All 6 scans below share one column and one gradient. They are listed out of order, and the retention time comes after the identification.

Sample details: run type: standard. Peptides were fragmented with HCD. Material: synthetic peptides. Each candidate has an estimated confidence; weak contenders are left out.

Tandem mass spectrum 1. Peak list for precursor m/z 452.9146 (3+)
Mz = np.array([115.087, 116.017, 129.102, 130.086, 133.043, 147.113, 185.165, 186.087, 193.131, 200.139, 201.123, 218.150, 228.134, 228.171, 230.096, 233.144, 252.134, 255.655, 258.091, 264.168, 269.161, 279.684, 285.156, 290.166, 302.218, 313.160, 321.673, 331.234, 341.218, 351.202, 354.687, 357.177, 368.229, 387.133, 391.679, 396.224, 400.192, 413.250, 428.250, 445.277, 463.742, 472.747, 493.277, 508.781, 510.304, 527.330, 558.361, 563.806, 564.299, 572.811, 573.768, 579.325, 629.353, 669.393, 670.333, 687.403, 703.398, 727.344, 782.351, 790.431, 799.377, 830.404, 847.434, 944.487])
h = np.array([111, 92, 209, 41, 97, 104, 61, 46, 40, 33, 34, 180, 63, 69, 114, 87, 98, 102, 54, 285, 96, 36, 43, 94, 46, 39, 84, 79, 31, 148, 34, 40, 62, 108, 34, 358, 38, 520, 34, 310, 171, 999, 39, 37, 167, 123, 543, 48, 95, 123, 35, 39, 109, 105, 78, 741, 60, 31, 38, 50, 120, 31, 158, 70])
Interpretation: KVGQPC[Carbamidomethyl]ELNIAK
ID confidence: 99%
Peak identities:
129.102  y1-H2O
130.086  y1-NH3
133.043  immonium C(cam)
147.113  y1
186.087  internal GQ
200.139  y2-H2O
201.123  y2-NH3
218.150  y2
228.134  internal LN
228.171  b2
230.096  internal PC[Carbamidomethyl]-CO
255.655  b5^2
258.091  internal PC[Carbamidomethyl]
279.684  y5^2
285.156  internal VGQ
331.234  y3
341.218  internal LNI
357.177  internal ELN
387.133  internal PC[Carbamidomethyl]E
391.679  b7-NH3^2
396.224  b4-NH3
400.192  b7^2
413.250  b4
428.250  y4-NH3
445.277  y4
463.742  y8-H2O^2
472.747  y8^2
493.277  b5-NH3
510.304  b5
558.361  y5
669.393  y6-H2O
670.333  b6
687.403  y6
727.344  internal PC[Carbamidomethyl]ELNI
782.351  b7-NH3
799.377  b7
830.404  y7-NH3
847.434  y7
944.487  y8
Elution time: 24.5 minutes

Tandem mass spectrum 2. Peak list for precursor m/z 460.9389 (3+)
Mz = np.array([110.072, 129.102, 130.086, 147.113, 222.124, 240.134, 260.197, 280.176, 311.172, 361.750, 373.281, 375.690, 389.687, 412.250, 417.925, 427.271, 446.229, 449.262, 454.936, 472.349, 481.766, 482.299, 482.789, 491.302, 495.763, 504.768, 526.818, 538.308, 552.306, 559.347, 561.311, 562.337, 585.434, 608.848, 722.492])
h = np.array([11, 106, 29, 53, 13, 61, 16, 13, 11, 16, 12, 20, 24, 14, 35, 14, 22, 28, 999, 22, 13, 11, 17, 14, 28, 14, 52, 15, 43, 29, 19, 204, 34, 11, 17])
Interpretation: EKAAQMHLVLLK
ID confidence: 99%
Peak identities:
110.072  immonium H
129.102  y1-H2O
130.086  y1-NH3
147.113  y1
240.134  b2-H2O
260.197  y2
311.172  b3-H2O
361.750  y6^2
373.281  y3
389.687  b7-H2O^2
417.925  y11^3
427.271  y7^2
446.229  b8-H2O^2
454.936  precursor-H2O^3
472.349  y4
482.789  y8-NH3^2
491.302  y8^2
495.763  b9-H2O^2
504.768  b9^2
526.818  y9^2
552.306  b10-H2O^2
561.311  b10^2
562.337  y10^2
585.434  y5
608.848  b11-H2O^2
722.492  y6
Elution time: 32.5 minutes

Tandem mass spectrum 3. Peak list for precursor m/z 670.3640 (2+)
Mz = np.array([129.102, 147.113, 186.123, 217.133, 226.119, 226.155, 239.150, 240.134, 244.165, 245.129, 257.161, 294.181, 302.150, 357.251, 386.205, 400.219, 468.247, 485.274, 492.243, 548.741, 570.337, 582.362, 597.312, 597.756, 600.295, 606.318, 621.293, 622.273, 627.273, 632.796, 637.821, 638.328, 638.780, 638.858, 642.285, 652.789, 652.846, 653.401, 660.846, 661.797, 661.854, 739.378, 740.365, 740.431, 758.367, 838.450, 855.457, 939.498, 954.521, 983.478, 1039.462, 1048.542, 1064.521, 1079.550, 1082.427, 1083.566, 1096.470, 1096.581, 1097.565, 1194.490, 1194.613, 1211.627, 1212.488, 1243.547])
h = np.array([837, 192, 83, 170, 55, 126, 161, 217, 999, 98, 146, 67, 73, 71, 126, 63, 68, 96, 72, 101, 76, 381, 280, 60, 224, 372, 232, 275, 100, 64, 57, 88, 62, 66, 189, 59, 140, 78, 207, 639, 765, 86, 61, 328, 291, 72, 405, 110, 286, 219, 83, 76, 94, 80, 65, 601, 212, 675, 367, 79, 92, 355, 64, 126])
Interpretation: KQEVDSAPQLPK
ID confidence: 99%
Peak identities:
129.102  y1-H2O
147.113  y1
226.119  internal PQ
226.155  y2-H2O
239.150  b2-H2O
240.134  b2-NH3
244.165  y2
257.161  b2
357.251  y3
386.205  b3
468.247  b4-NH3
485.274  b4
492.243  b9^2
582.362  y5
597.312  b11^2
600.295  b5
606.318  y11^2
653.401  y6
661.854  precursor-NH3^2
740.365  b7-H2O
740.431  y7
758.367  b7
855.457  y8
954.521  y9
983.478  b9
1079.550  b10-NH3
1083.566  y10
1194.613  y11-NH3
1211.627  y11
Elution time: 23.1 minutes

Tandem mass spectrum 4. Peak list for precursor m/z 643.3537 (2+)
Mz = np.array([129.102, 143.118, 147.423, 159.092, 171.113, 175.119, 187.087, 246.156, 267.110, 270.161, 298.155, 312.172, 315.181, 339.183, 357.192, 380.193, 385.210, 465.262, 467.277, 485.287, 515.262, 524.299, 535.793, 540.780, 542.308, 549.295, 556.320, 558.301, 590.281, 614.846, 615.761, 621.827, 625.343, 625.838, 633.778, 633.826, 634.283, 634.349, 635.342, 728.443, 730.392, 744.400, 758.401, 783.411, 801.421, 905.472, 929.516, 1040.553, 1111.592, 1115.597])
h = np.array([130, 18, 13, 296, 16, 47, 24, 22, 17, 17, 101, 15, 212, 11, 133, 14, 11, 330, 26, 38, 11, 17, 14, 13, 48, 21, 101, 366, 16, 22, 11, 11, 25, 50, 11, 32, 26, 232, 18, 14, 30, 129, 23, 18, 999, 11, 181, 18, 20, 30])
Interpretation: GLWKGTSPNVAR
ID confidence: 99%
Peak identities:
143.118  a2
159.092  immonium W
171.113  b2
175.119  y1
246.156  y2
315.181  internal WK
339.183  b3-H2O
357.192  b3
465.262  y9^2
467.277  b4-H2O
485.287  b4
524.299  b5-H2O
542.308  b5
549.295  y10-H2O^2
556.320  y5
558.301  y10^2
614.846  y11^2
625.343  b6-H2O
634.349  precursor-H2O^2
730.392  b7
744.400  y7
783.411  y8-H2O
801.421  y8
929.516  y9
1040.553  b10
1111.592  b11
1115.597  y10
Elution time: 26.0 minutes

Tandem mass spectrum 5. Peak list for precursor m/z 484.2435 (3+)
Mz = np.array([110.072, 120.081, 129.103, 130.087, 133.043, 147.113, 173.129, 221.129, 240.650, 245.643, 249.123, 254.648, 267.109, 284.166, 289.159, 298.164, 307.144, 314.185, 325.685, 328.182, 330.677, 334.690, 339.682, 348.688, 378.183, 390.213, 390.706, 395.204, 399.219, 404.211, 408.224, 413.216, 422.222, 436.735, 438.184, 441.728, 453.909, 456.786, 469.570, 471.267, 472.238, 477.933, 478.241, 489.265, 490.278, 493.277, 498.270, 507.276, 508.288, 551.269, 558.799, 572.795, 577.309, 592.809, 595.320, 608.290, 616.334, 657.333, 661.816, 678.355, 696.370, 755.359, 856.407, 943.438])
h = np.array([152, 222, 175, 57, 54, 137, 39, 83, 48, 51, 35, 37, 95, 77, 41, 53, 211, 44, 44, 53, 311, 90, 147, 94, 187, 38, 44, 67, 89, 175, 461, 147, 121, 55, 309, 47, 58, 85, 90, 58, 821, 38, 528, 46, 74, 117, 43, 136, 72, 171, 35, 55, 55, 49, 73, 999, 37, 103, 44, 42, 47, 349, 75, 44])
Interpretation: HEKLSTFGLMC[Carbamidomethyl]K
ID confidence: 99%
Peak identities:
110.072  immonium H
120.081  immonium F
129.103  y1-H2O
130.087  y1-NH3
133.043  immonium C(cam)
147.113  y1
221.129  internal TF-CO
245.643  b4-H2O^2
249.123  internal TF
254.648  b4^2
267.109  b2
289.159  b5-H2O^2
298.164  b5^2
307.144  y2
339.682  b6-H2O^2
348.688  b6^2
378.183  y6^2
395.204  b3
413.216  b7-H2O^2
422.222  b7^2
438.184  y3
441.728  b8-H2O^2
478.241  precursor-H2O^3
490.278  b4-H2O
498.270  b9-H2O^2
507.276  b9^2
508.288  b4
551.269  y4
572.795  b10^2
577.309  b5-H2O
592.809  y10^2
595.320  b5
608.290  y5
657.333  y11^2
678.355  b6-H2O
696.370  b6
755.359  y6
856.407  y7
943.438  y8
Elution time: 30.2 minutes

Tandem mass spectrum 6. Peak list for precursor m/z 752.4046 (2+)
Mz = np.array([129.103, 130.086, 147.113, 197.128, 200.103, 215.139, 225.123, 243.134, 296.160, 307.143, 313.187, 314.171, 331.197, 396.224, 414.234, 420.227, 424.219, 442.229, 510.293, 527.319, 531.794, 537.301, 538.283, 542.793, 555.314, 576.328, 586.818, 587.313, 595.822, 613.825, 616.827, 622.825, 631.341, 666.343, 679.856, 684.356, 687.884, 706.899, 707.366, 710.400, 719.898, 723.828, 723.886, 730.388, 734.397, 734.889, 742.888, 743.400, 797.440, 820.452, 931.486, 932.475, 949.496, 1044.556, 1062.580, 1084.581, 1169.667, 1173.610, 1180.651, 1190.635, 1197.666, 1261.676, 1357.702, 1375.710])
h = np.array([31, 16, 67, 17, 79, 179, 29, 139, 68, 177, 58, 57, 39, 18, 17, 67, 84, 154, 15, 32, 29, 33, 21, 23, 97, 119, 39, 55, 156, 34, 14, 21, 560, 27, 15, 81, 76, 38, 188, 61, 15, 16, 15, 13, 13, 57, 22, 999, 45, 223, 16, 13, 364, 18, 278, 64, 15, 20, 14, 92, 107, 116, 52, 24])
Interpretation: EIAQLEIMRIC[Carbamidomethyl]K
ID confidence: 99%
Peak identities:
129.103  y1-H2O
130.086  y1-NH3
147.113  y1
200.103  internal AQ
215.139  a2
225.123  b2-H2O
243.134  b2
296.160  b3-H2O
307.143  y2
313.187  internal IAQ
314.171  b3
414.234  a4
420.227  y3
424.219  b4-H2O
442.229  b4
527.319  a5
531.794  y8^2
537.301  b5-H2O
538.283  b5-NH3
542.793  b9^2
555.314  b5
576.328  y4
586.818  y9-H2O^2
587.313  y9-NH3^2
595.822  y9^2
622.825  y10-NH3^2
631.341  y10^2
666.343  b6-H2O
684.356  b6
687.884  y11^2
707.366  y5
743.400  precursor-H2O^2
797.440  b7
820.452  y6
931.486  y7-H2O
932.475  y7-NH3
949.496  y7
1062.580  y8
1084.581  b9
1169.667  a10
1173.610  y9-NH3
1190.635  y9
1197.666  b10
1261.676  y10
1357.702  b11
Elution time: 40.3 minutes